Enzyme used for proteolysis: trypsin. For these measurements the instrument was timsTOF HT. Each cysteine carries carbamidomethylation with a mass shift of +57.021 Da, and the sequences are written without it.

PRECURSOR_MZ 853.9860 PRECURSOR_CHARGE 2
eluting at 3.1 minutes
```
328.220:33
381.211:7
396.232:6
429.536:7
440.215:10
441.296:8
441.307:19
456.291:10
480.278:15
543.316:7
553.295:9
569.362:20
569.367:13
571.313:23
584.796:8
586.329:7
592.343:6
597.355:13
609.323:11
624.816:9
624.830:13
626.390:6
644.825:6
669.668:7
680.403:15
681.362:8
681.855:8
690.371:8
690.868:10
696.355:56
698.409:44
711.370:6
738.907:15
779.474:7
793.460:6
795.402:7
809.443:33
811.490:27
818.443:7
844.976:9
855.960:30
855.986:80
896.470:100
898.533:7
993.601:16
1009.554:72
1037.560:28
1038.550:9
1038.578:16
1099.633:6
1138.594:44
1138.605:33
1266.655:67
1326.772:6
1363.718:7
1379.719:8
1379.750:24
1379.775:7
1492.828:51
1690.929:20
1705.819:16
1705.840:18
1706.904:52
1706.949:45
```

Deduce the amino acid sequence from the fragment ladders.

Precursor neutral mass is 1705.957 Da (m/z 853.9860, charge state 2+).

The y series is read from the C-terminus and starts from water plus a proton (19.018):
y? 381.211: +362.193 = an unresolved gap
y? 480.278: +99.067 = V
y? 609.323: +129.045 = E
y? 696.355: +87.032 = S
y? 809.443: +113.088 = L/I
y? 896.470: +87.027 = S
y? 1009.554: +113.084 = L/I
y? 1138.594: +129.040 = E
y? 1266.655: +128.061 = Q
y? 1379.750: +113.095 = L/I
y? 1492.828: +113.078 = L/I
Final y -> MH+: 214.14 = possibly L/I + T (order not shown)

b series (read from the N-terminus; start 1.007, a proton):
b? 328.220: +327.213 = an unresolved gap
b? 441.307: +113.087 = L/I
b? 569.367: +128.060 = Q
b? 698.409: +129.042 = E
b? 811.490: +113.081 = L/I
b? 898.533: +87.043 = S
b? 1326.772: +428.239 = an unresolved gap
Going from the last b ion to the whole peptide (MH+ minus water): 362.18 = an unresolved gap

The steps fix <gap 214.14>LLQELSLSEV<gap 362.193>, where a mass stands for residues that they leave open. L stands for leucine or isoleucine, which have the same mass.

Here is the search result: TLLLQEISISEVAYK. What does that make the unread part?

The gap of 214.14 is TL, calculated 214.132.
The gap of 362.193 is AYK, calculated 362.195.
Peptide mass: 1705.950 Da (calculated).

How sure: confident
Fragment ions: b3 (328.22), y3 (381.21), b4 (441.31), y4 (480.28), b5 (569.37), y5 (609.32), y11-H2O(2+) (624.83), b6-H2O (680.40), y12-H2O(2+) (681.36), y12-NH3(2+) (681.86), y12(2+) (690.37), y12(2+) M+1 (690.87), y6 (696.36), b6 (698.41), y7 (809.44), b7 (811.49), parent-H2O(2+) (844.98), y8 (896.47), b8 (898.53), b9-H2O (993.60), y9 (1009.55), y10 (1138.59), y11 (1266.66), b12 (1326.77), y12 (1379.75), b13-H2O (1379.78), y13 (1492.83), parent (1706.95)